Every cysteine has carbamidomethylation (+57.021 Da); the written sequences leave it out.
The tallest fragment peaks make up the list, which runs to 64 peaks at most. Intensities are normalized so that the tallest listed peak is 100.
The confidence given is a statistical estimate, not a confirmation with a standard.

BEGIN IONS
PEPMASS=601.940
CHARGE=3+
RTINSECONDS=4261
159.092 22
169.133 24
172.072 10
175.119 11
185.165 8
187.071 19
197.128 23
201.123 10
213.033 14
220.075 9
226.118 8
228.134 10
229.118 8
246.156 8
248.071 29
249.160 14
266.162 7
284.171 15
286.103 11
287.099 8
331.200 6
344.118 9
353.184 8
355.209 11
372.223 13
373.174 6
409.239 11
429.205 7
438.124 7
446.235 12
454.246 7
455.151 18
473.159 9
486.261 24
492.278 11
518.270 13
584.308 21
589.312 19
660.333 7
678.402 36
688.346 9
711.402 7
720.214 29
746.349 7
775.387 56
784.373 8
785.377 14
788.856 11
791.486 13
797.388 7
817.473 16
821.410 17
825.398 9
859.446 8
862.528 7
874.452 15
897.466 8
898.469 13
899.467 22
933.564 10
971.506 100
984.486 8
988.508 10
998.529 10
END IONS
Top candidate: SCEGGNDLPVWAYAHK (99%)
Modifications: only the fixed ones
Elemental formula: C79H114N22O25S
Calculated mass: 1802.8046 Da
Intensity explained: 41%
Bond coverage: 9 of 15
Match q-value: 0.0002
Protein: Cathepsin Z (ctsz, Q9EPP7)
Residues: 133-148
Species: Cricetulus griseus
Precursor neutral mass: 1802.798 Da
Termini: one end was not made by the enzyme
Marked peaks:
y2	284.171
y3	355.209
y4	518.270
y5	589.312
y6	775.387
y7	874.452
y8	971.506
y8^2	486.261
b2	248.071
b7	720.214
y2-18	266.162
a2	220.075
int. GND	287.099
int. GGND	344.118
int. PVWA	454.246
int. PVWAYA	688.346
imm W	159.092

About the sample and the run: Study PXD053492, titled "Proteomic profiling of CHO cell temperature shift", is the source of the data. The origin of the sample is Cricetulus griseus. Cells were lysed in RIPA buffer with sonication, then digested with trypsin by semi-automated SP3. Peptides were separated by nano C18 reversed-phase LC with a 150 min gradient and analysed by Orbitrap DDA (top 20 HCD) in positive mode. Conditions of this sample: strain: CHO-K1 (monoclonal antibody producing); material: cells; medium: SFM-II; treatment: 37 °C (no shift). Protein digestion was performed with trypsin. Instrument: Orbitrap Eclipse, HCD.